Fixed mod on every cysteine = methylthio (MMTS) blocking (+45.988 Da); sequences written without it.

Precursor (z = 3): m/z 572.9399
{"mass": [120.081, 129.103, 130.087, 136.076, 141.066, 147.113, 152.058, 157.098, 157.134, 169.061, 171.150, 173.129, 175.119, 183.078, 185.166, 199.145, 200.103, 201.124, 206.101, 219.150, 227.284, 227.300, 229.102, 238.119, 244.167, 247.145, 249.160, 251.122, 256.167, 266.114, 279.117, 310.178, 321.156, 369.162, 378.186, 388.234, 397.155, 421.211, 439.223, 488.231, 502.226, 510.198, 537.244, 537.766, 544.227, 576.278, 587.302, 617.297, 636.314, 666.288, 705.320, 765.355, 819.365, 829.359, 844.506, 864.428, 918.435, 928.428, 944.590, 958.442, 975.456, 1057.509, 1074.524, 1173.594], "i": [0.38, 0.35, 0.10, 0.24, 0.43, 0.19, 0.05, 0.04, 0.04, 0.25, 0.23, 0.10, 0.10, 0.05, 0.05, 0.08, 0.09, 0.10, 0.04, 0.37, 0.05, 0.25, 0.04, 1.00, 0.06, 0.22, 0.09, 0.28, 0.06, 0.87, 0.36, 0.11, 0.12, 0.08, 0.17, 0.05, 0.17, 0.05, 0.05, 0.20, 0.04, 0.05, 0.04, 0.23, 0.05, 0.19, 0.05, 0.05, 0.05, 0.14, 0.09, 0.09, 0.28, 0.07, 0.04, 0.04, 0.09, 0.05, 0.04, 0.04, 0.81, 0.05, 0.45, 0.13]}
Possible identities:
1) D[Dehydrated]APMFVVGVNEHEYK (prob. 85%)
2) none of these (prob. 15%)
Modified residues: dehydration on D1; Elemental formula: C78H113N19O23S; Monoisotopic mass: 1715.7977 Da; Matched intensity: 82%; Bonds covered: 13 of 14; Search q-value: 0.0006; Stretches of unproven order: D1-A2
Fragment matches:
147.113	y1 +K
310.178	y2 +Y
439.223	y3 +E
576.278	y4 +H
705.320	y5 +E
819.365	y6 +N
918.435	y7 +V
975.456	y8 +G
488.231	y8(2+)
1074.524	y9 +V
537.766	y9(2+)
1173.594	y10 +V
587.302	y10(2+)
169.061	b2 +D[Dehydrated]A
266.114	b3 +P
397.155	b4 +M
544.227	b5 +F
129.103	y1-18
130.087	y1-17
421.211	y3-18
141.066	a2
238.119	a3
369.162	a4
157.098	internal-VG
171.150	internal-VV-28
199.145	internal-VV
219.150	internal-FV-28
229.102	internal-PM
247.145	internal-FV
251.122	internal-MF-28
256.167	internal-VVG
279.117	internal-MF
378.186	internal-MFV
510.198	internal-NEHE
120.081	imm F
136.076	imm Y

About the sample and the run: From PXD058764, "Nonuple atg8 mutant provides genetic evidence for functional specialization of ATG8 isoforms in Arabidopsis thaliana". The origin of the sample is Arabidopsis thaliana. The study tests whether the nine ATG8 isoforms of Arabidopsis thaliana have specialised functions, using a nonuple atg8 mutant complemented with single isoforms. Proximity labelling proteomics (TurboID fused to ATG8A or ATG8H, with TurboID alone as control) in seedlings under nitrogen starvation or control medium identifies isoform-specific interactors. Sample conditions: strain: Col-0; material: seedlings, 7-day-old; extract: streptavidin pull-down of biotinylated proteins, on-bead trypsin digest. Enzymatic digestion was performed using trypsin. Instrument: Orbitrap Exploris 480, HCD.